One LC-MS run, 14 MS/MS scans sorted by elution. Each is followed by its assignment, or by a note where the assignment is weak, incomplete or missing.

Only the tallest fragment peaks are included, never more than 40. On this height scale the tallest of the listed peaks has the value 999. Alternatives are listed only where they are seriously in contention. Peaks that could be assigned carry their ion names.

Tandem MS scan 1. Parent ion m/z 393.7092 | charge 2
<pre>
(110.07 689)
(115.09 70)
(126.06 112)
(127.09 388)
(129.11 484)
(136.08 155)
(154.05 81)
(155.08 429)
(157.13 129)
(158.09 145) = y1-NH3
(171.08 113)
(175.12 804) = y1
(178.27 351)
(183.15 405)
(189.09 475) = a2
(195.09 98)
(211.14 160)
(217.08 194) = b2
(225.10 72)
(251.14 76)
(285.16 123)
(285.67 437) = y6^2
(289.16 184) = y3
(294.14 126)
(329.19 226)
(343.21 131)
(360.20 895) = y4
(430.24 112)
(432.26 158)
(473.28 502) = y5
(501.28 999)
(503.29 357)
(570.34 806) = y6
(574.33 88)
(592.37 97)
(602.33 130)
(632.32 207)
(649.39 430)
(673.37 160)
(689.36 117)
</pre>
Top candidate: SEPLAGGR
Probability correct: 60%
Other candidates: SEPLGQR 30%
Another sequence also explains some of the peaks.

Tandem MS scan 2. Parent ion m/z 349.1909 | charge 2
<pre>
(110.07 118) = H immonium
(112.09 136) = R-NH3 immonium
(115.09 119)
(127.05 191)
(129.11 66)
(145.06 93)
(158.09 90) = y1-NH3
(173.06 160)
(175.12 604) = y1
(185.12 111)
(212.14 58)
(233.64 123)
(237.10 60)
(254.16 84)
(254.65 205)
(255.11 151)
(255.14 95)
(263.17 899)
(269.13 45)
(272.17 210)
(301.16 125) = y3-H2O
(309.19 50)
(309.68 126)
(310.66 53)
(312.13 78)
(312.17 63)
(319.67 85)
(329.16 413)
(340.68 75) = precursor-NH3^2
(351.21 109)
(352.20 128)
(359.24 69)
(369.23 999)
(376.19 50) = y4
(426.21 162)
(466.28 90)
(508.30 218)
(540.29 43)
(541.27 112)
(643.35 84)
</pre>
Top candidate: HAIGGSR
Probability correct: 35%

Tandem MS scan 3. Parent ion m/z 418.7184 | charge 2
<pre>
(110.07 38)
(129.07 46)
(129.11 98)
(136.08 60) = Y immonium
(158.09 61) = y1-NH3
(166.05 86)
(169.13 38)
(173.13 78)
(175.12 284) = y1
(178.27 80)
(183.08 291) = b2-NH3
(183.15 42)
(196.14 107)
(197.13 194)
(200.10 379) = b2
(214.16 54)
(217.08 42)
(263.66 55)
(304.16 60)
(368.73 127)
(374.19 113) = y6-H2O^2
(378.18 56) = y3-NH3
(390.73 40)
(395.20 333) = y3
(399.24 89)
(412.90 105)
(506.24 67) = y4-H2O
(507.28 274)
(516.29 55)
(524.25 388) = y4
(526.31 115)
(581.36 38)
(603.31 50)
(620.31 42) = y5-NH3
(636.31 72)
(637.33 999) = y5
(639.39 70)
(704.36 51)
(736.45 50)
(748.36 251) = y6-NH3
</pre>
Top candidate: AQLEGYR
Probability correct: 90%

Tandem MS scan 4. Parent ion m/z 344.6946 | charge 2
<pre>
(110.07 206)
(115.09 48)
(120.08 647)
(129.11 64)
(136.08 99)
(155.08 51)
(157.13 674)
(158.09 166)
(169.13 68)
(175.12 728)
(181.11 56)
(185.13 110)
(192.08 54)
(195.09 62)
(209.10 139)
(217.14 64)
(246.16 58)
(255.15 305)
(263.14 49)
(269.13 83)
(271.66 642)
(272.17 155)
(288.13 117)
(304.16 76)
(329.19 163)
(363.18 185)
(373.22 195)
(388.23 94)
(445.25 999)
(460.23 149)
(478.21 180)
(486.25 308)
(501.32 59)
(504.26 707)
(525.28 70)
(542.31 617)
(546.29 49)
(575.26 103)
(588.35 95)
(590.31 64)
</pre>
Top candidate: unidentified

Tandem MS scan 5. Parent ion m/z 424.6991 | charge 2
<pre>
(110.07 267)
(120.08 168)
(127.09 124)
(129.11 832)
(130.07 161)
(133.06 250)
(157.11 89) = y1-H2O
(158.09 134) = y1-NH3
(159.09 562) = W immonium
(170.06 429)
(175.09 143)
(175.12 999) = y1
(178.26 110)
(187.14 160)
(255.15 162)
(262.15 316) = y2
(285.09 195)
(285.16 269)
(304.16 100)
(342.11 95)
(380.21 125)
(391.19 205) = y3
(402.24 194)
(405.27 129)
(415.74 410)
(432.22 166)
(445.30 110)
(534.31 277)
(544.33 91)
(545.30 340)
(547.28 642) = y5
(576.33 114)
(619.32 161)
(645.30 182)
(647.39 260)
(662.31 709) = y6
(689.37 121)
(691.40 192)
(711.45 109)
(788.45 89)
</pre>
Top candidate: WDGVESR
Probability correct: 90%

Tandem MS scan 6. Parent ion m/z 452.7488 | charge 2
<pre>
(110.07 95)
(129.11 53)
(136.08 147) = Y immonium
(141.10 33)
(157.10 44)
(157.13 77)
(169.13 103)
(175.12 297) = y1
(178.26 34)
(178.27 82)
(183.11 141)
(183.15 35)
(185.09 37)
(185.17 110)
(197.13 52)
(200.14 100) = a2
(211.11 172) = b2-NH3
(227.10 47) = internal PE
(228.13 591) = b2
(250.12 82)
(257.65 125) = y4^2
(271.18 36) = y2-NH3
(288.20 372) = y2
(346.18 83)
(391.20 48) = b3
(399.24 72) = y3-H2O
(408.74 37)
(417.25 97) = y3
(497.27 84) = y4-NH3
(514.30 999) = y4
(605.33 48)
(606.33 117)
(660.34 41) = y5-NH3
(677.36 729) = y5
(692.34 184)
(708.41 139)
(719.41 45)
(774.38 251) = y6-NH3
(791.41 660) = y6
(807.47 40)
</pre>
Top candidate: INYPEIR
Probability correct: 90%

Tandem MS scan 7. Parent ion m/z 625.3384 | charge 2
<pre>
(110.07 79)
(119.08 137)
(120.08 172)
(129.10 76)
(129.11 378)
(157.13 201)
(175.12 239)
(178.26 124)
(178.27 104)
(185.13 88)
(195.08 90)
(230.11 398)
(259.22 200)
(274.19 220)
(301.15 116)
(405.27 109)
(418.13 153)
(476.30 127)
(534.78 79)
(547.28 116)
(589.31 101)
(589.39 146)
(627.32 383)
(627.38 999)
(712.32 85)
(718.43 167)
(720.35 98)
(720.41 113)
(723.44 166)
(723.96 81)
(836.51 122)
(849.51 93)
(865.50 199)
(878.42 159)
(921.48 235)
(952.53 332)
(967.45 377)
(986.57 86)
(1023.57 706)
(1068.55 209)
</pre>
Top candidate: none found

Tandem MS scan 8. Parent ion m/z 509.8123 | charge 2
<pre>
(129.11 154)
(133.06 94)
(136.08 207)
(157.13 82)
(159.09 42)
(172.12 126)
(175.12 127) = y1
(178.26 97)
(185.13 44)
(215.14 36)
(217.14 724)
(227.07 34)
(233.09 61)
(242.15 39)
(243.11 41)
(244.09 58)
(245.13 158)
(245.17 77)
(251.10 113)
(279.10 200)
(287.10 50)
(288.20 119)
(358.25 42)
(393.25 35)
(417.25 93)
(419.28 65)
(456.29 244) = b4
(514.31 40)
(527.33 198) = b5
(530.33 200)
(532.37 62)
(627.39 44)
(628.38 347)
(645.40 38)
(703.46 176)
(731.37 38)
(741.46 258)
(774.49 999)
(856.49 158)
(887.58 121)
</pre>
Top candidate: TVRVAVFAR
Probability correct: 45%

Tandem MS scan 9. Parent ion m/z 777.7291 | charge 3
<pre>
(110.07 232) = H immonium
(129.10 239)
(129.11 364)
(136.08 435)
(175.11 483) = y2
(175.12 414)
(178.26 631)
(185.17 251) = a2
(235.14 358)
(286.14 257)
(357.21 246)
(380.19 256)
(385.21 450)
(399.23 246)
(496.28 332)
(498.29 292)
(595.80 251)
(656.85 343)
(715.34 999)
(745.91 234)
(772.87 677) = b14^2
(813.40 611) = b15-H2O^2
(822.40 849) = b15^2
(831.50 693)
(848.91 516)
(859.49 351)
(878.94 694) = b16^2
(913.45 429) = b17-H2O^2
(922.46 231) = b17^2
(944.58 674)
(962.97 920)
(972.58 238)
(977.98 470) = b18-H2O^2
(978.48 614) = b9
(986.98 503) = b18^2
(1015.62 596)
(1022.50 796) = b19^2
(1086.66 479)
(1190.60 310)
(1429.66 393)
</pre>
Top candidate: LVASHDFHAATHEQVLSEAIGV
Probability correct: 45%
Other candidates: IVASHDFHAATHEQVLSEAIGV 45%
Leucine and isoleucine cannot be told apart here.

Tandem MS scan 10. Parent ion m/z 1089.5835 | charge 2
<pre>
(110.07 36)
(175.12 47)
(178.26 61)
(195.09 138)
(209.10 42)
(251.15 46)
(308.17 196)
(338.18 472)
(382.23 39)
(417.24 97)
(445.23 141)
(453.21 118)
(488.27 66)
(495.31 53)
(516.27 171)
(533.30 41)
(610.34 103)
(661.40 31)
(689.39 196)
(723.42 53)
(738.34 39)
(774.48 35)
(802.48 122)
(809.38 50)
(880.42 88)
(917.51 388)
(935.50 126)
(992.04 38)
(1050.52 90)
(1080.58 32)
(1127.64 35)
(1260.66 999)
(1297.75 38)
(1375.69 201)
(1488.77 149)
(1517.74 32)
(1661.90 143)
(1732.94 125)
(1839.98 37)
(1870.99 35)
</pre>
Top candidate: no reliable match

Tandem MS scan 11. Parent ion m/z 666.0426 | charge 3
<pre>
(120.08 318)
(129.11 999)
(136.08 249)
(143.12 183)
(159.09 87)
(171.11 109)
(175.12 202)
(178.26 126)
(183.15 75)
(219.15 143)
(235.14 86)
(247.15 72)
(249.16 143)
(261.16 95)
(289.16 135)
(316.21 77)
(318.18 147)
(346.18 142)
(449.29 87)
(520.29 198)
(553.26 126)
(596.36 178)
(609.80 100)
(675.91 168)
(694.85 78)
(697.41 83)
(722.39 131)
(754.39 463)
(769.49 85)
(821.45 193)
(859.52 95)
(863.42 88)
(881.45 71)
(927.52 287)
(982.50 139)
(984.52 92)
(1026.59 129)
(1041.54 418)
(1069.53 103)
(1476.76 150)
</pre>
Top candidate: no reliable match

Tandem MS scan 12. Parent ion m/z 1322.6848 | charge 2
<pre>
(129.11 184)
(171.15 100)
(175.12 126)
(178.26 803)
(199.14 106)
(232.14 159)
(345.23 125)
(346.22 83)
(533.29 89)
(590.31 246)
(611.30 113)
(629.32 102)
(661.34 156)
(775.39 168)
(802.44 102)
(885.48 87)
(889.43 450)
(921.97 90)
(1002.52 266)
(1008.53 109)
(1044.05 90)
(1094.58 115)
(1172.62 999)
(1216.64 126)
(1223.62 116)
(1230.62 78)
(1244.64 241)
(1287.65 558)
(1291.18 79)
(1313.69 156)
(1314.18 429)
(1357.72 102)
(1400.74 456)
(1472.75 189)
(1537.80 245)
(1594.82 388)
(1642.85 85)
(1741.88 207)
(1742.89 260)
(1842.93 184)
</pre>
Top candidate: not identified

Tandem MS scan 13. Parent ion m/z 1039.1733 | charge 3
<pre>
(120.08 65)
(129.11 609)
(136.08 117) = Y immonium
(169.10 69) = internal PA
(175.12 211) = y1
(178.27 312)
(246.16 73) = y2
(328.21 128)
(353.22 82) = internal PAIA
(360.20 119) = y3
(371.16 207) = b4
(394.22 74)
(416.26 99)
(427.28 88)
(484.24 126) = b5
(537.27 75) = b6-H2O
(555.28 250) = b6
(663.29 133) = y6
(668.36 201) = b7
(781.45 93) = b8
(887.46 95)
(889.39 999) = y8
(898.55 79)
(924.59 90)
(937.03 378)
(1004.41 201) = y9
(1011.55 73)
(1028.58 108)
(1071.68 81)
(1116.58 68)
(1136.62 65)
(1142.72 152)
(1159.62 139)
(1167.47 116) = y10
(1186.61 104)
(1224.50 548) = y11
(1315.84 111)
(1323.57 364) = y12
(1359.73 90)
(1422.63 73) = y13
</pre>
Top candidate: DSPAIAIIQTLQDAGAQVVGYDPEGMDNAR
Probability correct: 99%

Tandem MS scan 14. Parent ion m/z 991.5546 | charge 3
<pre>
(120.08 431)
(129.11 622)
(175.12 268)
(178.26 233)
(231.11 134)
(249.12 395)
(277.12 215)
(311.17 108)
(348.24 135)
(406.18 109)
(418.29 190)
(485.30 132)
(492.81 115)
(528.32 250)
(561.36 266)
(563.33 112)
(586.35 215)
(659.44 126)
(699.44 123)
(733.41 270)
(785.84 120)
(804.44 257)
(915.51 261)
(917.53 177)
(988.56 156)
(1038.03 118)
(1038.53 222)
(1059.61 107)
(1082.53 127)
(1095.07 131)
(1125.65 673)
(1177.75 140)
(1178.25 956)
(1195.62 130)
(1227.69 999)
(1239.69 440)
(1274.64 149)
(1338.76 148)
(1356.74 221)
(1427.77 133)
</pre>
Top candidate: unassigned

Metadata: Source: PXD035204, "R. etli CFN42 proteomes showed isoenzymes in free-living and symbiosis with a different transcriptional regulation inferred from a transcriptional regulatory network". Origin (species): Rhizobium etli CFN 42. Experimental condition: strain: CFN42; material: free-living cells; setting: free-living culture; time: 6 h growth; medium: minimal medium with ammonium chloride and succinate. Proteins were proteolysed with trypsin. Instrument: LTQ, HCD.